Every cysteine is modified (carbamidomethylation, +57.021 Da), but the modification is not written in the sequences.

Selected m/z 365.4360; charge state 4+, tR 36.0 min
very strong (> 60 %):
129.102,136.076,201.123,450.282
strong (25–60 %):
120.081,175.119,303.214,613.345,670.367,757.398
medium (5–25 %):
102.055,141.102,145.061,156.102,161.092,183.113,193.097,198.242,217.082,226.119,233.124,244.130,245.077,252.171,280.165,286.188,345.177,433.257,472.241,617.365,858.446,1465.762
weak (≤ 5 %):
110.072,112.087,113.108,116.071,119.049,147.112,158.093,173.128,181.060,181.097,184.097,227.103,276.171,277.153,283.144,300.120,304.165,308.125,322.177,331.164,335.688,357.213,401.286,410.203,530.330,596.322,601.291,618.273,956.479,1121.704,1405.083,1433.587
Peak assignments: y1 at 175.119, y2 at 303.214, y3 at 450.282, y4 at 613.345, y5 at 670.367, y5^2 at 335.688, y6 at 757.398, y7 at 858.446, b3 at 357.213, b4 at 472.241, y1-NH3 at 158.093, y2-NH3 at 286.188, y3-NH3 at 433.257, y4-NH3 at 596.322, a2 at 201.123, internal-SG at 145.061, internal-DE-CO at 217.082, internal-KD at 244.130, internal-DE at 245.077, internal-FK at 276.171, internal-SGY at 308.125, immonium E at 102.055, immonium R-NH3 at 112.087, immonium F at 120.081, immonium Y at 136.076
Top hit: DLKDETSGYFKR
Conf.: fairly confident
Other candidates: none close
Elemental formula: C64H99N17O22
Precursor error: -0.1 ppm
Backbone bonds with an ion: 9 of 11
Protein match: Annexin (G4VI63)
Position in protein: 309-320
Species: Schistosoma mansoni
Observed mass: 1457.715 Da

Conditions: Origin (species): Schistosoma mansoni. Experimental condition: material: esophageal fragment; time: adult, 45 days after mouse infection. Enzymatic digestion was performed using trypsin.